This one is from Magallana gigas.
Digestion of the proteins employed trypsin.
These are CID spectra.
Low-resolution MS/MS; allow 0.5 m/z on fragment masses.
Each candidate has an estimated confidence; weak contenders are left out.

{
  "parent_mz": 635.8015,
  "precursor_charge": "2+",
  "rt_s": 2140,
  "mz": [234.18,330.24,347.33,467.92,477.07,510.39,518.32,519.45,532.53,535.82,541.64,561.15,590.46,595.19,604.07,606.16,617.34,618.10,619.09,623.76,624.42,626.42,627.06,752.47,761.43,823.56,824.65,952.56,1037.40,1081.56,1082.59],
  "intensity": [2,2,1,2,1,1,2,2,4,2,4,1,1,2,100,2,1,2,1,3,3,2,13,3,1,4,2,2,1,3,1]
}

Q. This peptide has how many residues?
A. 10 residues long.

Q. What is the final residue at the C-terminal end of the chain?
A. Residue: lysine (K).

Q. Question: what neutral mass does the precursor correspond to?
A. M = (m/z − 1.00728) × 2 = 1269.588 Da.

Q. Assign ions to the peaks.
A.
234.18 y2
510.39 y4
624.42 y5
752.47 y6
823.56 y7
1081.56 y9
541.64 y9++
532.53 y9-H2O++
627.06 precursor-H2O++
824.65 y7 13C
1082.59 y9 13C

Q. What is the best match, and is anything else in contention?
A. {"(+42.01)-M(+15.99)EEAKNYLSK": "99%"}